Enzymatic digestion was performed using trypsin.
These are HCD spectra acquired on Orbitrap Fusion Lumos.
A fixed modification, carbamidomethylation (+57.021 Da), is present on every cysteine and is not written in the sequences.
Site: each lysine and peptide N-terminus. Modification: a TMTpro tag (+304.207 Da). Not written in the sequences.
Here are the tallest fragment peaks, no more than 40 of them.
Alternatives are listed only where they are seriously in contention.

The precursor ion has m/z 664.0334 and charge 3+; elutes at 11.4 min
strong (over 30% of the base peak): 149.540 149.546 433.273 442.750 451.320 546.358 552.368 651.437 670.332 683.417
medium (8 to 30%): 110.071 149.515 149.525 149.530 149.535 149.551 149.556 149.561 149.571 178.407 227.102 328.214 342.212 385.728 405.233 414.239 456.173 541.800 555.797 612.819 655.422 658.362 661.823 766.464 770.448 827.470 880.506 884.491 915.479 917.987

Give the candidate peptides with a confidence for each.
QLHSGGPENDVTK, 99%

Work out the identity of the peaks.
  110.07 immonium H
  227.10 int. PE
  342.21 b3++
  385.73 b4++
  405.23 b5-H2O++
  414.24 b5++
  433.27 b1+
  442.75 b6++
  451.32 y1+
  456.17 int. PEND
  546.36 b2+
  552.37 y2+
  555.80 b8++
  612.82 b9++
  651.44 y3+
  655.42 a3+
  658.36 p-NH3+++
  661.82 b10-NH3++
  670.33 b10++
  683.42 b3+
  766.46 y4+
  770.45 b4+
  827.47 b5+
  880.51 y5+
  884.49 b6+

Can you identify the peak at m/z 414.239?
The ion observed at m/z 414.239 is b5++. It represents the first 5 residues (QLHSG), charge 2+.